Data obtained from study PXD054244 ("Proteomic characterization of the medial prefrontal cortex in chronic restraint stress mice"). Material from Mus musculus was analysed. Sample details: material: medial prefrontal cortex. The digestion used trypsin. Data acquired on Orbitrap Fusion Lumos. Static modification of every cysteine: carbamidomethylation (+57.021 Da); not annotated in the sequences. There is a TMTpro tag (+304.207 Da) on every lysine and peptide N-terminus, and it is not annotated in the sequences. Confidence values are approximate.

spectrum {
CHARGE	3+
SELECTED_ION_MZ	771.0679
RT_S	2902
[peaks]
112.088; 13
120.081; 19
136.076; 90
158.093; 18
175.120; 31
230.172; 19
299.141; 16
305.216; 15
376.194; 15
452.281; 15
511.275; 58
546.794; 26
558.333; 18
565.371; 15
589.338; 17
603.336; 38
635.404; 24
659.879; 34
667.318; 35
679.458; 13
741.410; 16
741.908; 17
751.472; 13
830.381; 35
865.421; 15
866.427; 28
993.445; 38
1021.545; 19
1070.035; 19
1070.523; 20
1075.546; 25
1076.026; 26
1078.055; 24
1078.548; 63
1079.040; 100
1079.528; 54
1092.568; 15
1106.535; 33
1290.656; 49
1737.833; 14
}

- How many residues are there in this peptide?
  Residue count: 17.

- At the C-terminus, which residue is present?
  Arginine (R)

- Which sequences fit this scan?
    NRPSFDAILYYYQSGGR (0.99)

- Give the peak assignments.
  immonium R-NH3 (112.088); immonium F (120.081); immonium Y (136.076); y1-NH3 (158.093); y1 (175.120); cleaved tag (305.216); y4 (376.194); b6(2+) (511.275); b7(2+) (546.794); b2-NH3 (558.333); b8(2+) (603.336); b9(2+) (659.879); y6 (667.318); b10(2+) (741.410); b10(2+)+i (741.908); y7 (830.381); y8 (993.445); b6 (1021.545); b7-NH3 (1075.546); y9 (1106.535); y11 (1290.656)

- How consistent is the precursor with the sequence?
  The theoretical m/z is 771.0645, which gives an error of +4.4 ppm.